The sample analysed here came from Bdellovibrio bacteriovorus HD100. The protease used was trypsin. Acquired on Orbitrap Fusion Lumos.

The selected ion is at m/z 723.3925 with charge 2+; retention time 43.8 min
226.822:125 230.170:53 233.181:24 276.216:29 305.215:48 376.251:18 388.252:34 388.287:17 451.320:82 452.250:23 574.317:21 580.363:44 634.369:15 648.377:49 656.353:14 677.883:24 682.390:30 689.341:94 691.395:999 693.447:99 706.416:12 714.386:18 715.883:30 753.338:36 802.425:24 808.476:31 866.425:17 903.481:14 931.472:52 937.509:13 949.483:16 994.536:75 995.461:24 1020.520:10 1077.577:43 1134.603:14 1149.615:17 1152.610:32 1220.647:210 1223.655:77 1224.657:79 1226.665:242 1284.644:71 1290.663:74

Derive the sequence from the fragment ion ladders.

Given a precursor m/z of 723.3925 and a charge of 2+, the neutral mass equals 1444.770 Da.

Reading from the C-terminal end, the y series starts at water plus a proton (19.018):
y1 451.320: +432.302 = K(+304.21)
y2 580.363: +129.043 = E
y3 693.447: +113.084 = L/I
y4 808.476: +115.029 = D
y5 937.509: +129.033 = E
y6 994.536: +57.027 = G
End of the y ladder to MH+: 451.24 = M(+15.99) with the terminal +304.21

b series | from N-terminus | start H+ (1.007):
b1 452.250: +451.243 = M(+15.99) with the terminal +304.21
b? 753.338: +301.088 = a gap that fits D + W (order open)
b? 866.425: +113.087 = L/I
b? 995.461: +129.036 = E
Beyond the last b ion, up to the whole peptide (MH+, less water): 432.31 = K(+304.21)

The peptide matched here is [TMTpro]-M[Oxidation]GEDLEK[TMTpro]; its mass is calculated as 1444.773 Da. Note that the steps do not separate L from I.

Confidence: 0.99
Peak assignments: 451.32 y1; 580.36 y2; 693.45 y3; 808.48 y4; 937.51 y5; 994.54 y6; 452.25 b1; 753.34 b4; 866.43 b5; 995.46 b6; 574.32 b3-CH4SO; 689.34 b4-CH4SO; 802.43 b5-CH4SO; 931.47 b6-CH4SO; 691.40 precursor-CH4SO²⁺; 714.39 precursor-H2O²⁺; 305.22 tag ion